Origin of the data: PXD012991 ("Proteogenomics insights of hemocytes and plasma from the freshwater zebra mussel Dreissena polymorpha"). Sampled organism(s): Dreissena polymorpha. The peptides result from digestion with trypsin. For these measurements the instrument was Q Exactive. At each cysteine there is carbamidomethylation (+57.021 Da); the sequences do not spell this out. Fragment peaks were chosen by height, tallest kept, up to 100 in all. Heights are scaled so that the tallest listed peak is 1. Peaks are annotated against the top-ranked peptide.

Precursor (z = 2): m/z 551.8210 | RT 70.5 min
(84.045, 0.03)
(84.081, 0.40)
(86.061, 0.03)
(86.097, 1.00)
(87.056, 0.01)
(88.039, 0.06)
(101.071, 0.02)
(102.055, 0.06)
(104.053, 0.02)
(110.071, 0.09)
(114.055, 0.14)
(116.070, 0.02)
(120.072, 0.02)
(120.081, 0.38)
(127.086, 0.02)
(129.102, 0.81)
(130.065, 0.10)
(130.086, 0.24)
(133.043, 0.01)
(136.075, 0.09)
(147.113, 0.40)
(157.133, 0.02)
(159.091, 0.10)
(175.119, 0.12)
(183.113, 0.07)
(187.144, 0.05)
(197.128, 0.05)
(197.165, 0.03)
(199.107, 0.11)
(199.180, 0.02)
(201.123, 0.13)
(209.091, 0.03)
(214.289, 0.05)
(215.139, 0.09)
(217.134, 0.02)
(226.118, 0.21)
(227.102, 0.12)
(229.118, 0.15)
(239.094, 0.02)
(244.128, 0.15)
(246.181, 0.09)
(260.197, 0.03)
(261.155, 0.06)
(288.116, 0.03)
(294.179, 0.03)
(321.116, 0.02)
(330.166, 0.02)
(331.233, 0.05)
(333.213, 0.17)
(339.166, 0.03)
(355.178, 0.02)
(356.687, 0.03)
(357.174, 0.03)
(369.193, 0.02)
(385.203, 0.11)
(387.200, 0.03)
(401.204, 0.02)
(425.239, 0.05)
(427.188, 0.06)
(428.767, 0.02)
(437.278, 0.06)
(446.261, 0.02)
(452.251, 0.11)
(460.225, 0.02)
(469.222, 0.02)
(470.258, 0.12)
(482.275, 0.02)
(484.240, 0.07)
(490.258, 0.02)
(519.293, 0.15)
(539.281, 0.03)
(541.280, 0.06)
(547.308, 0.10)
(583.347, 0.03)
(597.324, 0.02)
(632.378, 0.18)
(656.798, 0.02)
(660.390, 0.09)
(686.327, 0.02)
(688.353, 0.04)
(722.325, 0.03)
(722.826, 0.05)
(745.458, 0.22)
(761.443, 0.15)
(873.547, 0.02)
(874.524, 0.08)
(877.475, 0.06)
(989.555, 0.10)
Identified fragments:
| m/z | ion |
|---|---|
| 147.113 | y1 +K |
| 260.197 | y2 +L |
| 331.233 | y3 +A |
| 446.261 | y4 +D |
| 547.308 | y5 +T |
| 660.390 | y6 +I |
| 761.443 | y7 +T |
| 874.524 | y8 +I |
| 989.555 | y9 +D |
| 229.118 | b2 +ID |
| 129.102 | y1-H2O |
| 130.086 | y1-NH3 |
| 425.239 | b4-H2O |
| 201.123 | a2 |
| 288.116 | int TDA |
| 330.166 | int DIT |
| 401.204 | int ITDA |
| 84.081 | imm. K-NH3 |
| 86.097 | imm. L/I |
| 88.039 | imm. D |
Leading candidate: IDITITDALK, probability 99%
PTMs: none
Molecular formula: C49H87N11O17
Bonds covered: 9 of 9
From protein: threonine--tRNA ligase (DPMN_048285, A0A9D4DAY6)
Residues: 518-527
Taxon: Dreissena polymorpha